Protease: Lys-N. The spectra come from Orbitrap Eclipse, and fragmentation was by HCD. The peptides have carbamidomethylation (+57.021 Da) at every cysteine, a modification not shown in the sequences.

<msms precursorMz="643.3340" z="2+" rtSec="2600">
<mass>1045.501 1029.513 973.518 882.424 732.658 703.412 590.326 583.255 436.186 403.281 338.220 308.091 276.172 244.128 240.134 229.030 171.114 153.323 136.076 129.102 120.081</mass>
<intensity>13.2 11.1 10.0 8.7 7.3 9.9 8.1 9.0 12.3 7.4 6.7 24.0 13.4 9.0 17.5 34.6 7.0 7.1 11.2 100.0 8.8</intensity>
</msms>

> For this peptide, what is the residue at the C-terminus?
Residue: glutamate (E).

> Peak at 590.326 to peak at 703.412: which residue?
Measured gap 113.086 versus residue mass 113.084: a match to leucine or isoleucine (L/I).

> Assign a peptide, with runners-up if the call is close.
KQVAYIFKCE
Confidence in the match: 0.99
Alternative assignments: nothing close

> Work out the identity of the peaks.
immonium F = 120.081 | immonium Y = 136.076 | b2-NH3 = 240.134 | y2 = 308.091 | b3-H2O = 338.220 | y3 = 436.186 | y4 = 583.255 | b5 = 590.326 | b6 = 703.412 | y8 = 1029.513

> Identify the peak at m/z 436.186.
The signal at m/z 436.186 corresponds to y3, namely the last 3 residues (KCE), charge 1+.

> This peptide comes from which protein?
Adenylyl cyclase-associated protein 2 (CAP2, P40123), residues 351 to 360.

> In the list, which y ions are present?
y2, y3, y4 and y8.

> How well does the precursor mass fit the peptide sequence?
The computed m/z is 643.3341; the error is therefore -0.2 ppm.